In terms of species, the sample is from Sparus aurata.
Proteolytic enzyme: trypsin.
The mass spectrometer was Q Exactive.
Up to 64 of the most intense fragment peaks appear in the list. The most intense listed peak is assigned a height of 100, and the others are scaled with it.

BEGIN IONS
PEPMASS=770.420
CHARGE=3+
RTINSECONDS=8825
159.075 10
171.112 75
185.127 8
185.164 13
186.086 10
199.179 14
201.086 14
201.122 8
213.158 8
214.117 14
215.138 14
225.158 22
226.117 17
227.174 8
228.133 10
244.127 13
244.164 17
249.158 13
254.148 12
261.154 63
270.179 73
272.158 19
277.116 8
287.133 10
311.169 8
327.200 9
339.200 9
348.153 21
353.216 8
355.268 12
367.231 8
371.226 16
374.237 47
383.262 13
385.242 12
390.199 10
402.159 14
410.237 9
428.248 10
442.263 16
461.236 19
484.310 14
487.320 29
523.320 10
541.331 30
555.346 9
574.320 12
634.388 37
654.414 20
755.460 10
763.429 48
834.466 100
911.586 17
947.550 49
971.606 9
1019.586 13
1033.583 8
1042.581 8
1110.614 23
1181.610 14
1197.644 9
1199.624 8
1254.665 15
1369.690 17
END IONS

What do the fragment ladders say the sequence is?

The uncharged mass of the precursor at m/z 770.420 (3+) is 2308.238 Da.

The y series goes from the C-terminus, and its starting value is water plus a proton (19.018):
y2 261.154: +242.136 = possibly E + L/I, or K + N (order not shown)
y3 374.237: +113.083 = L/I
y4 487.320: +113.083 = L/I
y5 634.388: +147.068 = F
y6 763.429: +129.041 = E
y7 834.466: +71.037 = A
y8 947.550: +113.084 = L/I
y9 1110.614: +163.064 = Y
y10 1197.644: +87.030 = S
y11 1254.665: +57.021 = G
y12 1369.690: +115.025 = D
From the last y ion to the intact peptide (MH+): 939.56 = a gap of unknown composition

Stepping through the b ions from the N-terminus, beginning from a proton (1.007):
b2 171.112: +170.105 = possibly A + V, or G + L/I (order not shown)
b3 270.179: +99.067 = V
b4 383.262: +113.083 = L/I
b5 484.310: +101.048 = T
b6 541.331: +57.021 = G
b7 654.414: +113.083 = L/I
b8 755.460: +101.046 = T
b? 1199.624: +444.164 = a gap of unknown composition

Between the cleavages of b 755.460 and y 1369.690, by the precursor mass: 185.10 = possibly G + K (order not shown)

Together the steps give <170.105>VLTGLT<185.10>DGSYLAEFLL<242.136>, with each open stretch written as its mass. Each L may be isoleucine.

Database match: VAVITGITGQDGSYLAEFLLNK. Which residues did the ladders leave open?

VA weighs 170.106, for the gap of 170.105.
GQ weighs 185.080, for the gap of 185.10.
NK weighs 242.138, for the gap of 242.136.
Total: 2308.231 Da calculated, 2308.238 Da from the precursor.

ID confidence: confident
Fragment ions: y2 261.154; y3 374.237; y4 487.320; y4 2+ 244.164; y5 634.388; y6 763.429; y7 834.466; y8 947.550; y9 1110.614; y10 1197.644; y11 1254.665; y12 1369.690; b2 171.112; b3 270.179; b4 383.262; b5 484.310; b6 541.331; b7 654.414; b8 755.460; b13 1199.624; y2-NH3 244.127; b6-H2O 523.320; b13-H2O 1181.610; a4 355.268; internal-TG 159.075; internal-LA 185.127; internal-VI-CO 185.164; internal-GQ 186.086; internal-LL-CO 199.179; internal-AE 201.086; internal-VI 213.158; internal-IT 215.138; internal-LL 227.174; internal-LN 228.133; internal-ITG-H2O 254.148; internal-ITG 272.158; internal-EF 277.116; internal-TGQ 287.133; internal-AEF 348.153; internal-VITG 371.226; internal-AVIT 385.242; internal-EFL 390.199; internal-TGQD 402.159; internal-LAEF 461.236